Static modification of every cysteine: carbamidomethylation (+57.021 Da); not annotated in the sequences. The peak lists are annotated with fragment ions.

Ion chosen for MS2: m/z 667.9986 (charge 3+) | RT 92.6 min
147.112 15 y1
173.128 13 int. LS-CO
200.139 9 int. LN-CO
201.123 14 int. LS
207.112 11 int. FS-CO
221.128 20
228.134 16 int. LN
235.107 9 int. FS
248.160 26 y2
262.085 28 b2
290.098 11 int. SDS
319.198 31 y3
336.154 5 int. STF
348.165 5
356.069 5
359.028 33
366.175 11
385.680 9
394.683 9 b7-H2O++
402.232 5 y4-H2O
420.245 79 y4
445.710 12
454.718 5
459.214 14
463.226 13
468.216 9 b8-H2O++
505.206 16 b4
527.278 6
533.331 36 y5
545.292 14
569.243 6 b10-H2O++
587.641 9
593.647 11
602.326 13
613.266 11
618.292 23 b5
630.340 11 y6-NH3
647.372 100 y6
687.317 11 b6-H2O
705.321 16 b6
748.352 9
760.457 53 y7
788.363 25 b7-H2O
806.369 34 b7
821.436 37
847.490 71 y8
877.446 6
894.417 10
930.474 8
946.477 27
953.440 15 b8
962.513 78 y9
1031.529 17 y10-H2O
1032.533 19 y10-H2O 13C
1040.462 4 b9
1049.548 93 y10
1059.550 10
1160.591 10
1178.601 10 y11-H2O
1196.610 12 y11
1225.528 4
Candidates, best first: {"TCKDLSTFSDSLNITATK": "confident, 99%"}
PTMs: only the fixed ones | Formula: C84H140N22O32S | Precursor error: +0.7 ppm | Share of listed intensity explained: 75% | Cleavages seen: 15 of 17 | Protein: Proliferating cell nuclear antigen (pcn-1, O02115) | Protein positions: 148-165 | Stretches of unproven order: T1-C2, K3-D4

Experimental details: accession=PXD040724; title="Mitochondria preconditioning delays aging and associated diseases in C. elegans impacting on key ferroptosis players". Sample organism: Caenorhabditis elegans. The sample: material: whole worms; extract: tryptic digest of worm lysate. Digestion enzyme: trypsin. Tandem mass spectra were obtained on Q Exactive.